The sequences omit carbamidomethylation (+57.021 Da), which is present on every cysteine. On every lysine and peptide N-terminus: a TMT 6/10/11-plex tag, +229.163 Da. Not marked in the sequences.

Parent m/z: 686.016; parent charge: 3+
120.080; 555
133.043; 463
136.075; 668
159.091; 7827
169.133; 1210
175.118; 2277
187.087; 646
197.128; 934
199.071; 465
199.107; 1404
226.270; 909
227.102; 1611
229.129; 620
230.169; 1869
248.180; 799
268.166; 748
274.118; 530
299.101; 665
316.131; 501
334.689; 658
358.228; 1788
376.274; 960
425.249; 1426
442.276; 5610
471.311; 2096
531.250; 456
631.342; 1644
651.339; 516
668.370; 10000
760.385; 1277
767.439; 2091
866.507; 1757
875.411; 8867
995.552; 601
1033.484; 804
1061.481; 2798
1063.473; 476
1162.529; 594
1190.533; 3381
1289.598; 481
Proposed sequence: QLCEDWEVVPEPVAR (confident, 99%)
Molecular formula: C88[13C]4H143N22[15N]O28S | Calculated mass: 2055.0298 Da | Bonds covered: 11 of 14 | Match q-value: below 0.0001 | From protein: Deoxycytidine kinase (DCK, P27707) | Residues: 43-57 | Organism: Homo sapiens | Observed mass: 2055.026 Da
Ions assigned:
133.043	imm(C(cam))
159.091	imm(W)
169.133	VP-CO internal
175.118	y1
197.128	VP internal
199.107	PE-CO internal
227.102	PE internal
229.129	y2-NH3
230.169	whole tag
268.166	PVA internal
316.131	WE internal
334.689	y6++
358.228	b1
425.249	y4-NH3
442.276	y4
471.311	b2
631.342	b3
651.339	y6-NH3
668.370	y6
760.385	b4
767.439	y7
866.507	y8
875.411	b5
995.552	y9
1061.481	b6
1190.533	b7
1289.598	b8

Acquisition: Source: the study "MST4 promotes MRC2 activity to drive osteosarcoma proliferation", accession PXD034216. Sampled organism(s): Homo sapiens. Experimental condition: strain: SaOS-2; material: osteosarcoma cells; tmt mix: MST4 overexpression and empty vector control, three replicates each. Enzymatic digestion was performed using trypsin. MS/MS on Orbitrap Fusion, fragmentation by HCD.